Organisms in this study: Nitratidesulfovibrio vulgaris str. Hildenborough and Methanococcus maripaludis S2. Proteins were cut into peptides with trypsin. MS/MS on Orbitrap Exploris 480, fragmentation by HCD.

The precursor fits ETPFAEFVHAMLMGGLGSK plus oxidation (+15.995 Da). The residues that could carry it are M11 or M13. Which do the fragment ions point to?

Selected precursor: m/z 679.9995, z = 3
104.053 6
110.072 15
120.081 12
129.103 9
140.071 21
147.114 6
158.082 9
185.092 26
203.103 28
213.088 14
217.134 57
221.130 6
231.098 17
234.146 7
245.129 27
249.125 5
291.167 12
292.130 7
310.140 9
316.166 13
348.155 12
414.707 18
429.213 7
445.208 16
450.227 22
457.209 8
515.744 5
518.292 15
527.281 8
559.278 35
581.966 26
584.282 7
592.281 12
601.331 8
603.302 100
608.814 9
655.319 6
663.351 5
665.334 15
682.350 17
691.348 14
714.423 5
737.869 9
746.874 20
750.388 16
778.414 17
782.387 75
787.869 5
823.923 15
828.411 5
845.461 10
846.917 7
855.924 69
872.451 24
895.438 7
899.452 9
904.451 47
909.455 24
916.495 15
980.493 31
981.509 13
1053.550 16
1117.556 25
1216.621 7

When tested against y7 at 665.334 and y8 at 778.414, the placement at M13 holds and the placement at M11 does not. The modification lies on M13, hence ETPFAEFVHAMLM[Oxidation]GGLGSK.

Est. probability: 99%
Marked peaks: y1 at 147.114 | y2 at 234.146 | y3 at 291.167 | y6 at 518.292 | y7 at 665.334 | y8 at 778.414 | y9 at 909.455 | y10 at 980.493 | y11 at 1117.556 | y11++ at 559.278 | y12 at 1216.621 | y12++ at 608.814 | y13++ at 682.350 | y14++ at 746.874 | y15++ at 782.387 | y16++ at 855.924 | y17++ at 904.451 | y17+++ at 603.302 | b2 at 231.098 | y1-H2O at 129.103 | y7-CH4SO at 601.331 | y9-CH4SO at 845.461 | y10-CH4SO at 916.495 | y11-CH4SO at 1053.550 | y11-CH4SO++ at 527.281 | y14-H2O++ at 737.869 | y15-CH4SO++ at 750.388 | y16-CH4SO++ at 823.923 | y16-H2O++ at 846.917 | y17-CH4SO++ at 872.451 | y17-H2O++ at 895.438 | b2-H2O at 213.088 | b3-H2O at 310.140 | b4-H2O at 457.209 | a2 at 203.103 | PF-CO internal at 217.134 | PF internal at 245.129 | PFA internal at 316.166 | FAE internal at 348.155 | PFAE internal at 445.208 | PFAEF internal at 592.281 | PFAEFV internal at 691.348 | M immonium at 104.053 | H immonium at 110.072 | F immonium at 120.081